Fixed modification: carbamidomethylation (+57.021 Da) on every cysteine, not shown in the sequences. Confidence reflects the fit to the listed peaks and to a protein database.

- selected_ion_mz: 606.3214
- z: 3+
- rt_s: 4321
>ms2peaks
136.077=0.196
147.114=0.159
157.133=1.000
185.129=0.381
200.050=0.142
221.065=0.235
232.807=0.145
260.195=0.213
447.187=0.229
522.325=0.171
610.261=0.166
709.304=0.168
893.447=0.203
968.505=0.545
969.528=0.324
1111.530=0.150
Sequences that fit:
1. ALEEGLVHPAYDYVLK - 0.90
Modified residues: none
Calculated monoisotopic mass: 1815.9407 Da
Share of listed intensity explained: 65%
Order not shown by the fragments: A1-L2, E3-H8, P9-D12, Y13-V14
Labelled peaks: 157.13: a2 | 968.51: y8 | 185.13: b2 | 447.19: int. PAYD | 260.20: y2 | 136.08: immonium Y | 522.33: y4 | 147.11: y1

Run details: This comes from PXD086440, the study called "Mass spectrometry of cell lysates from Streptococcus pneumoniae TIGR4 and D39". The study covers Streptococcus pneumoniae TIGR4 and Streptococcus pneumoniae D39. Recorded for this sample: strain: TIGR4; genotype: wild type; material: cell lysate; extract: size-exclusion fractions 4-5, >10 kDa, SDS-PAGE band. Digested with trypsin. Instrument | Q Exactive HF.